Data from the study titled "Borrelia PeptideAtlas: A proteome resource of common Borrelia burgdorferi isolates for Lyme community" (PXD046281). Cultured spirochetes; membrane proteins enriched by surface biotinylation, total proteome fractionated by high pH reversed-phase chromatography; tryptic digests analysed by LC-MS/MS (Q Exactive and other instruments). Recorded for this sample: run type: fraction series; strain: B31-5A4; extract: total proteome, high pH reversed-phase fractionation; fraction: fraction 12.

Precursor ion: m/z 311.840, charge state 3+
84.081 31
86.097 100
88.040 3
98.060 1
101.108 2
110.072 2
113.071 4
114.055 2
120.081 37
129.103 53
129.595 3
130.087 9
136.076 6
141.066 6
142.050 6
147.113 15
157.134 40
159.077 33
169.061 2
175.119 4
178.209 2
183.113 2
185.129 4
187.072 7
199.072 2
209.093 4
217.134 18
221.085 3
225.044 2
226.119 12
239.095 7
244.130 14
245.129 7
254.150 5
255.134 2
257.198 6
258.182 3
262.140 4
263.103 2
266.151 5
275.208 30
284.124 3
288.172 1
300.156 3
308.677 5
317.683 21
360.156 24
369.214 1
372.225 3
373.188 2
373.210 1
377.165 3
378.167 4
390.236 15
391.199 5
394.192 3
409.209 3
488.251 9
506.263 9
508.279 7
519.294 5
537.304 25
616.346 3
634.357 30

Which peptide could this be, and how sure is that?
N[Deamidated]AIPFDKK
Reliability: 99%
Other candidates: n/a

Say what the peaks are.
84.081 = Imm-K-NH3; 86.097 = Imm-L/I; 88.040 = a1; 101.108 = Imm-K; 120.081 = Imm-F; 129.103 = y1-H2O; 129.595 = y2-NH3(2+); 130.087 = y1-NH3; 147.113 = y1; 157.134 = int AI-CO; 159.077 = a2; 169.061 = b2-H2O; 185.129 = int AI; 187.072 = b2; 217.134 = int PF-CO; 244.130 = int DK; 245.129 = int PF; 257.198 = y2-H2O; 258.182 = y2-NH3; 263.103 = int FD; 275.208 = y2; 300.156 = b3; 308.677 = y5-H2O(2+); 317.683 = y5(2+); 360.156 = int PFD; 372.225 = y3-H2O; 373.210 = y3-NH3; 390.236 = y3; 391.199 = int FDK; 488.251 = int PFDK; 519.294 = y4-H2O; 537.304 = y4; 616.346 = y5-H2O; 634.357 = y5